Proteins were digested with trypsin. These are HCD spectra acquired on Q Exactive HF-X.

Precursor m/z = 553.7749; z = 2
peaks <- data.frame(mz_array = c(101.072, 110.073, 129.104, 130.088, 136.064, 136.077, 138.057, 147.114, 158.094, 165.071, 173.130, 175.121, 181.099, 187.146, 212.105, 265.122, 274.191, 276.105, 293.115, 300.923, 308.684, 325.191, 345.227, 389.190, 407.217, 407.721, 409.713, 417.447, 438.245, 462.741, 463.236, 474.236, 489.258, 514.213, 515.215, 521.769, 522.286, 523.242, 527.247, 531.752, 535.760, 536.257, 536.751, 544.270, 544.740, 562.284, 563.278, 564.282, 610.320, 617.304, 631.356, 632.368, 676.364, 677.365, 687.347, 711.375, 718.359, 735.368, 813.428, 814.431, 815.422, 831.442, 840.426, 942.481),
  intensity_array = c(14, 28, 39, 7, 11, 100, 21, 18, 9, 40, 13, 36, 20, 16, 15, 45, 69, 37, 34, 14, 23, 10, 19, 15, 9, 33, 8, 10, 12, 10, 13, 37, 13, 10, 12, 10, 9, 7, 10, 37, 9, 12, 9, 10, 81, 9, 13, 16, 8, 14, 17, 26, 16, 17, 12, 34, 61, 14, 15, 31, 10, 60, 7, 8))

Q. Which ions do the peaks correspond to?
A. Q immonium (101.072); y1-NH3 (158.094); y1 (175.121); b2-CH4SO (212.105); y2 (274.191); b2 (276.105); b3-CH4SO (325.191); b3 (389.190); y7-H2O(2+) (407.217); y5 (617.304); y6 (718.359); y7-H2O (813.428); y7 (831.442); y8-NH3 (942.481)

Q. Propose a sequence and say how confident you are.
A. M(ox)QLTNNDVR
Estimated probability: 0.99

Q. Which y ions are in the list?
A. y1, y2, y5, y6 and y7.

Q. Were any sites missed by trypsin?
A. It has none.

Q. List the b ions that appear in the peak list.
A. b2 and b3.